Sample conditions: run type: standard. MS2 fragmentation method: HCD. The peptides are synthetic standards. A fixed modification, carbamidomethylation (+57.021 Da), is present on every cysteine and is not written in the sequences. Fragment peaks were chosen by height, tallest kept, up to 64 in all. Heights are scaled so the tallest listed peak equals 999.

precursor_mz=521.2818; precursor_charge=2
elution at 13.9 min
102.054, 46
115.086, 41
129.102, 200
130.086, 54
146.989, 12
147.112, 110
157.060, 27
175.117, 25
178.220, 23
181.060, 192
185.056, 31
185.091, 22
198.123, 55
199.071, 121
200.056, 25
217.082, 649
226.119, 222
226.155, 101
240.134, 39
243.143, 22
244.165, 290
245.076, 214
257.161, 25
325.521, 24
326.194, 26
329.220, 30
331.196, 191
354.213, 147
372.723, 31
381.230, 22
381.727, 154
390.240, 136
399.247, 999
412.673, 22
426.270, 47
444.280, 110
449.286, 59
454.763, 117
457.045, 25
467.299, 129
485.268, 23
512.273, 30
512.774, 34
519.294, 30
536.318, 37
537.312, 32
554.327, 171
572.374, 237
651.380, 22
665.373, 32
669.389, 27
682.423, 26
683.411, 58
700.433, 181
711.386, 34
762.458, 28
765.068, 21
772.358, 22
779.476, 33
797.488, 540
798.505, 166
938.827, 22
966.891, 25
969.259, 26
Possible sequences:
  DEPQKLSPK	high
Precursor error: -1.1 ppm; Bond coverage: 7 of 8; Neutral mass: 1040.549 Da; Order not fixed by the main ion series: D1-E2
Marked peaks:
399.247	y7^2
217.082	a2
797.488	y7
244.165	y2
572.374	y5
226.119	int(PQ)
245.076	b2
129.102	y1-H2O
331.196	y3
700.433	y6
554.327	int(PQKLS)
354.213	int(PQK)
390.240	y7-H2O^2
467.299	int(PQKL)
454.763	y8-H2O^2
444.280	y4
147.112	y1
226.155	y2-H2O
683.411	y6-NH3
198.123	int(PQ-CO)
130.086	y1-NH3
426.270	y4-H2O
102.054	imm(E)
512.774	precursor-H2O^2 isotope
779.476	y7-H2O
512.273	precursor-H2O^2
682.423	y6-H2O
257.161	int(QK)
651.380	int(PQKLSP)
185.091	int(SP)